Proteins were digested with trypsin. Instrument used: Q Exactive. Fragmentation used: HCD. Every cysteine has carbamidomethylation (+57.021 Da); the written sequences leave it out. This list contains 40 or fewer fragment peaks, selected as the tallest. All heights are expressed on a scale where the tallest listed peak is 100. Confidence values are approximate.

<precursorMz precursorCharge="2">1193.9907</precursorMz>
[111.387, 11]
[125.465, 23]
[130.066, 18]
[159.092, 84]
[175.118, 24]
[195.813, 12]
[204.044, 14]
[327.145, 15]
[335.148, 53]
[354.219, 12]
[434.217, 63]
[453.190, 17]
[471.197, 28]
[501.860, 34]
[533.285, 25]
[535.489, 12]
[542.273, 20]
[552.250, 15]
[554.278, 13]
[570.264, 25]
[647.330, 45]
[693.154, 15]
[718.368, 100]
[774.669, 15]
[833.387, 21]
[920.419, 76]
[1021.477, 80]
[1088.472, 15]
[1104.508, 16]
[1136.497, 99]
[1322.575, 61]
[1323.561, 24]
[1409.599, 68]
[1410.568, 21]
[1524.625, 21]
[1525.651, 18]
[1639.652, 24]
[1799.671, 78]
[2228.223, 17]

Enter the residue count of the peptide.
A total of 21 residues.

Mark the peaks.
y1 +R 175.118, y2 +C 335.148, y3 +V 434.217, y4 +V 533.285, y5 +N 647.330, y6 +A 718.368, y7 +D 833.387, y8 +S 920.419, y9 +T 1021.477, y10 +D 1136.497, y11 +W 1322.575, y12 +S 1409.599, y13 +D 1524.625, y14 +D 1639.652, y15 +C 1799.671, b5-18 471.197, b6-18 570.264, Imm-W 159.092

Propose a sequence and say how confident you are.
GSWGTVCDDSWDTSDANVVCR (confidence 0.99)

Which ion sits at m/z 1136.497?
m/z 1136.497 represents y10, namely the last 10 residues (DTSDANVVCR), charge 1+.